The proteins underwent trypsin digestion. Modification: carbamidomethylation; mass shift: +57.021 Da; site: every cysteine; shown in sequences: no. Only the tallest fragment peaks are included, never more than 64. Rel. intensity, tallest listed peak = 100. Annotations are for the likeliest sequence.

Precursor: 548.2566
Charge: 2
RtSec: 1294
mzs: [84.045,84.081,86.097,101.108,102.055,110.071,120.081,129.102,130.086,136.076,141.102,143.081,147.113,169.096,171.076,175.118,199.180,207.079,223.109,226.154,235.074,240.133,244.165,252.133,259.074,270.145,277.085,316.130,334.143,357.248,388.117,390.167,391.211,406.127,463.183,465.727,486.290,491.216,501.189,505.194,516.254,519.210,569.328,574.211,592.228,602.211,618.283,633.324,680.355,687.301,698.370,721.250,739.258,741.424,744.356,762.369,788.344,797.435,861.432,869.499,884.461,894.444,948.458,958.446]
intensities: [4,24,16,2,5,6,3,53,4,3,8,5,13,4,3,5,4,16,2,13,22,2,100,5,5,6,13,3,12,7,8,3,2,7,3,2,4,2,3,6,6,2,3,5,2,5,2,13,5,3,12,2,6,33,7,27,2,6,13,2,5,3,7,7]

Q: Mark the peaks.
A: immonium E-H2O (84.05), immonium K-NH3 (84.08), immonium L/I (86.10), immonium K (101.11), immonium E (102.06), y(1)-H2O (129.10), y(1)-NH3 (130.09), y(1) (147.11), b(2)-CH4SO (171.08), a(2) (207.08), y(2)-H2O (226.15), b(2) (235.07), y(2) (244.17), EM[Oxidation]-H2O internal (259.07), b(3)-CH4SO (270.15), EM[Oxidation] internal (277.09), b(3)-H2O (316.13), b(3) (334.14), y(3) (357.25), EM[Oxidation]E-H2O internal (388.12), M[Oxidation]EI internal (390.17), EM[Oxidation]E internal (406.13), b(4) (463.18), y(8)-H2O++ (465.73), y(4) (486.29), VEM[Oxidation]E internal (505.19), parent-CH4SO++ (516.25), EM[Oxidation]EI internal (519.21), y(5)-CH4SO (569.33), y(5) (633.32), y(6)-CH4SO (698.37), b(6)-H2O (721.25), b(6) (739.26), y(6)-H2O (744.36), y(6) (762.37), b(7)-CH4SO (788.34), y(7)-CH4SO (797.44), y(7) (861.43), y(8) (948.46)

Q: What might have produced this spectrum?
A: M[Oxidation]SVEM[Oxidation]EIPK
Assignment confidence: 99%
Competing matches: -

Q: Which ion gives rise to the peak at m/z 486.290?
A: m/z: 486.290 | Ion: y(4) | Description: the last 4 residues (EIPK), charge 1+

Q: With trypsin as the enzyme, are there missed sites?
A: None were missed.

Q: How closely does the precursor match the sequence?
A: Computed m/z 548.2567, giving -0.1 ppm error.